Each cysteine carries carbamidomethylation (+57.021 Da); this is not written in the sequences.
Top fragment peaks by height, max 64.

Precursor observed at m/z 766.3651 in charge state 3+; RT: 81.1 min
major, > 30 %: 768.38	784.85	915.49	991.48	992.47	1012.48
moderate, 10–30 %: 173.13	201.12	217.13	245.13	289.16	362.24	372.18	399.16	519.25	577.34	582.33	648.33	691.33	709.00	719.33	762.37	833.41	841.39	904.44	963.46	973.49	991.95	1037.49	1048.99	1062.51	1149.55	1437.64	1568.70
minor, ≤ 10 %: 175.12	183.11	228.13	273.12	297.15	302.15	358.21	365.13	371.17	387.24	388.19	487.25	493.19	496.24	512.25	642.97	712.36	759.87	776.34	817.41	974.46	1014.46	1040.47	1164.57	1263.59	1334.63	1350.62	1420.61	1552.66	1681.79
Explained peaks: y(3) at 362.24, y(6) at 648.33, y(7) at 762.37, y(8) at 833.41, y(9) at 904.44, y(10) at 991.48, y(10)(2+) at 496.24, y(11) at 1062.51, y(12) at 1149.55, y(13) at 1263.59, y(14) at 1350.62, y(15) at 1437.64, y(15)(2+) at 719.33, y(16) at 1568.70, y(16)(2+) at 784.85, y(17) at 1681.79, y(17)(2+) at 841.39, y(19)(2+) at 963.46, y(20)(2+) at 991.95, y(21)(2+) at 1048.99, b(2) at 201.12, b(4) at 372.18, y(10)-H2O at 973.49, y(10)-NH3 at 974.46, y(15)-NH3 at 1420.61, y(16)-NH3(2+) at 776.34, y(21)-NH3(2+) at 1040.47, b(2)-H2O at 183.11, b(3)-H2O at 297.15, b(7)-NH3 at 712.36, a(2) at 173.13, int. PF-CO at 217.13, int. PF at 245.13, int. TNG at 273.12, int. GPF at 302.15, int. PFI at 358.21
Interpretation: VTNGPFIMSSNSASAANGNDSKK
Confidence: 99%
Competing matches: -
Molecular formula: C94H153N29O36S
Calculated monoisotopic mass: 2296.0754 Da
Precursor error: -0.8 ppm
Backbone bonds with an ion: 16 of 22

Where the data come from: Material from Homo sapiens was analysed. Sample details: strain: K562; treatment: none (nuclear proteome); extract: nuclear extract, FASP digest; method: label-free, UPS2 spike-in. Fragmentation type: HCD.